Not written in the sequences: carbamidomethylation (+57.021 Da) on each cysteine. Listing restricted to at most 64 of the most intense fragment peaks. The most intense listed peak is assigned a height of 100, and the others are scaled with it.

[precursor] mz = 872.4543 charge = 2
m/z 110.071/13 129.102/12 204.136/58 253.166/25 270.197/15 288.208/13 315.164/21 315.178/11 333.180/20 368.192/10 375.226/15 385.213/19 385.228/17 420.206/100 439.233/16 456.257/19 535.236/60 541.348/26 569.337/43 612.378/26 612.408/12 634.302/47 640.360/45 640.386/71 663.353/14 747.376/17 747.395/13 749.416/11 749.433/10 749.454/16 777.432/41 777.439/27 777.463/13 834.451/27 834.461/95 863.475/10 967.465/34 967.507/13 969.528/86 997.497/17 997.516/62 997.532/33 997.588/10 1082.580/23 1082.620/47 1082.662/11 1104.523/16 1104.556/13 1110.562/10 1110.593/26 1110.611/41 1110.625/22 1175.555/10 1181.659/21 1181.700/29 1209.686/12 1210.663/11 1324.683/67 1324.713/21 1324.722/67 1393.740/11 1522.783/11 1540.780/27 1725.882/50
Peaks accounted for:
110.071,Imm-H
129.102,y1-H2O
204.136,y2
253.166,b2-NH3
270.197,b2
315.164,y3-H2O
333.180,y3
368.192,b3-NH3
385.213,b3
420.206,y4
439.233,b4-NH3
456.257,b4
535.236,y5
541.348,a5
569.337,b5
634.302,y6
640.386,b6
747.395,y7
777.439,b7
834.461,b8
967.465,y9
969.528,a9
997.516,b9
1082.620,a10
1104.523,y10
1110.611,b10
1175.555,y11
1209.686,b11
1324.713,b12
1393.740,b13-H2O
1522.783,b14-H2O
1540.780,b14
Rank 1: IRDAIAHGYIVDSEGK (prob. 99%)
Mass error: -0.6 ppm
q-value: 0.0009
Precursor neutral mass: 1742.894 Da
Residues the ladder does not order: I1-R2, G15-K16

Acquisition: This sample is of Penaeus vannamei origin. Experimental condition: material: hemolymph. Proteolysis was carried out with trypsin. The mass spectrometer was TripleTOF 5600.